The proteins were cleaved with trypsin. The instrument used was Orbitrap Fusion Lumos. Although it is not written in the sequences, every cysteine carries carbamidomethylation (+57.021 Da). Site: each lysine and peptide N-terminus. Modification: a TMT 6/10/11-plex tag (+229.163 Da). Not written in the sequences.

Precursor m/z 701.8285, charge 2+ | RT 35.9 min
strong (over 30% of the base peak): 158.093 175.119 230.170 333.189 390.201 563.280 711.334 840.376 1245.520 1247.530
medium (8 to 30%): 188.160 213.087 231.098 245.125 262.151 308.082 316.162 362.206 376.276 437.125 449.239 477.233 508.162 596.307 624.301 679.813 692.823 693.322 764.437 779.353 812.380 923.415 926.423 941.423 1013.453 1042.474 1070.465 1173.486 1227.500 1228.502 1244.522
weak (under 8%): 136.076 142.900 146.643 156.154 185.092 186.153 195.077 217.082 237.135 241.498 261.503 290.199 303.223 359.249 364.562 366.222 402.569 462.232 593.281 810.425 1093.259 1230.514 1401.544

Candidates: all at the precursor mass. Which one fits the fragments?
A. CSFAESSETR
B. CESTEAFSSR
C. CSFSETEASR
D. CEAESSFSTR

C

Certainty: confident
Marked peaks: {"y(1)-NH3": 158.09, "y(1)": 175.12, "int(ET-H2O)": 213.09, "int(SE)": 217.08, "tag ion": 230.17, "int(ET)": 231.10, "y(2)-NH3": 245.13, "y(2)": 262.15, "y(3)-NH3": 316.16, "y(3)": 333.19, "a(1)": 362.21, "b(1)": 390.20, "a(2)": 449.24, "y(4)": 462.23, "b(2)": 477.23, "y(5)": 563.28, "a(3)": 596.31, "b(3)": 624.30, "prec-H2O 2+": 692.82, "b(4)": 711.33, "y(7)": 779.35, "a(5)": 812.38, "b(5)": 840.38, "b(6)-H2O": 923.42, "y(8)": 926.42, "b(6)": 941.42, "y(9)": 1013.45, "a(7)": 1042.47, "b(7)": 1070.47}